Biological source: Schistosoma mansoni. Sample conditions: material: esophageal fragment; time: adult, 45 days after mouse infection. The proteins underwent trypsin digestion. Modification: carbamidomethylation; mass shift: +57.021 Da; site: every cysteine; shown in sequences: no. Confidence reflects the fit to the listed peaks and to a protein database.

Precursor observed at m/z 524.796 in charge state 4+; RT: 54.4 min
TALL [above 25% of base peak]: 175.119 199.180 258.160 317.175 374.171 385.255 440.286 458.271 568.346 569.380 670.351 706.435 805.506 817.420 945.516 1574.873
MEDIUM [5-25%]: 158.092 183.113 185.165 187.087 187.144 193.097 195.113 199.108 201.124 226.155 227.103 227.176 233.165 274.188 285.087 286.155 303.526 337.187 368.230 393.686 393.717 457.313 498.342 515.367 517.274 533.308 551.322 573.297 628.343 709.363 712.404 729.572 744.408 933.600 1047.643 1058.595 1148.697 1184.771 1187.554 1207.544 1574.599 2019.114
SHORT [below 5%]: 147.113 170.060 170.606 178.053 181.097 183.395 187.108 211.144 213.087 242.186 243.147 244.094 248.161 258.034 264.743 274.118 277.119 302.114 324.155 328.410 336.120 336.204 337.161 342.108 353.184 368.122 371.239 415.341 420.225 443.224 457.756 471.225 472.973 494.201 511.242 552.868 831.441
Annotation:
- 175.12: y1 +R
- 274.19: y2 +V
- 371.24: y3 +P
- 458.27: y4 +S
- 573.30: y5 +D
- 670.35: y6 +P
- 817.42: y7 +F
- 945.52: y8 +K
- 1058.60: y9 +I
- 226.16: b2 +KP
- 440.29: b4 +TI
- 568.35: b5 +Q
- 158.09: y1-17
- 551.32: b5-17
- 324.16: internal-PPE
- 374.17: internal-PEF
- 471.23: internal-PPEF
- 712.40: internal-PPEFIK
Best match: KPTIQPPEFIKFPDSPVR (confidence 0.99)
Formula: C99H154N24O26; Calculated monoisotopic mass: 2095.1466 Da; Share of listed intensity explained: 34%; Bonds covered: 12 of 17; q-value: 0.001